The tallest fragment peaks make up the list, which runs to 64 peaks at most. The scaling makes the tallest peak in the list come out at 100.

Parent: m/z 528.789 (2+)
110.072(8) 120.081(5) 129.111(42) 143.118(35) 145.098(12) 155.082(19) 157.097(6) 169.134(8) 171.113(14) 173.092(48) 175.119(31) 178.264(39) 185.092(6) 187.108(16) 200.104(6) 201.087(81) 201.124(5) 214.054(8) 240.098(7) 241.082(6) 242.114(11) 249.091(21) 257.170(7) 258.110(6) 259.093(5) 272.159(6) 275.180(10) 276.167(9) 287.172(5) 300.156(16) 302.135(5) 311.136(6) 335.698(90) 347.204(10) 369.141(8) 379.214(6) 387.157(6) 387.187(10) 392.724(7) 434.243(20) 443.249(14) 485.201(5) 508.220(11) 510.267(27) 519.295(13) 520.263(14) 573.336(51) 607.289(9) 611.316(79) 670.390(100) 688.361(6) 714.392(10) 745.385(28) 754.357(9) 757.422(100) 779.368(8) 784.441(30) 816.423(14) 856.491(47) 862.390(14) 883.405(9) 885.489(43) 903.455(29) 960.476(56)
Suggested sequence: AEVSPPTVTR
Match confidence: 99%
Runners-up: nothing close
Share of listed intensity explained: 45% | Cleavages seen: 6 of 9 | Source protein: Probable transcriptional regulator protein (RHE_PE00385, Q2K126) | Position in protein: 12-21 | Organism: Rhizobium etli | Order not fixed by the main ion series: A1-E2, P6-V8
What each peak is: y1 = 175.119 | y2 = 276.167 | y5 = 573.336 | y5++ = 287.172 | y6 = 670.390 | y6++ = 335.698 | y7 = 757.422 | y7++ = 379.214 | y8 = 856.491 | b2 = 201.087 | b3 = 300.156 | b4 = 387.187 | a2 = 173.092 | a3 = 272.159 | SP-CO internal = 157.097 | SP internal = 185.092 | VS internal = 187.108 | TV internal = 201.124

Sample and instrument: Biological source: Rhizobium etli CFN 42. Experimental condition: strain: CFN42; material: free-living cells; setting: free-living culture; time: 6 h growth; medium: minimal medium with ammonium chloride and succinate. The peptides result from digestion with trypsin. Acquired on LTQ with HCD.